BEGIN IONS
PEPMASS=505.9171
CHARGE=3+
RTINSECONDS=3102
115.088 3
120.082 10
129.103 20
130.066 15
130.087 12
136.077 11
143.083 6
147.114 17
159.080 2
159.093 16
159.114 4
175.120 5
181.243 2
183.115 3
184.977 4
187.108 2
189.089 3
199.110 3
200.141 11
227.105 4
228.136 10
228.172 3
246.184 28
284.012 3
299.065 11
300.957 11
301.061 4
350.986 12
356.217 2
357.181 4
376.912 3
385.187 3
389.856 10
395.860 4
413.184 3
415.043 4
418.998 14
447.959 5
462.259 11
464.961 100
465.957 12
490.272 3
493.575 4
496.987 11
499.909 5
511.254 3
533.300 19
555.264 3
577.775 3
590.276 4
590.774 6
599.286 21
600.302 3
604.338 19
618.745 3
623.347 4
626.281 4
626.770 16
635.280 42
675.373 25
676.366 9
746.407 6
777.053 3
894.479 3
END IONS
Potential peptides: {"NLEPEWAAAASEVK picked at isotope +1": "85%"}
Modifications: none | Chemical formula: C67H103N17O23 | Intensity explained: 33% | Organism: Homo sapiens
Ions assigned: 129.103 y1-H2O, 130.087 y1-NH3, 147.114 y1, 159.093 imm W, 200.141 a2, 228.136 b2, 228.172 y2-H2O, 246.184 y2, 357.181 b3, 413.184 int. PEW, 462.259 y4, 533.300 y5, 555.264 int. PEWAA, 604.338 y6, 675.373 y7, 746.407 y8

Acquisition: The origin of the sample is Homo sapiens. Peptides were generated by digestion with trypsin. How were the ions fragmented? By HCD.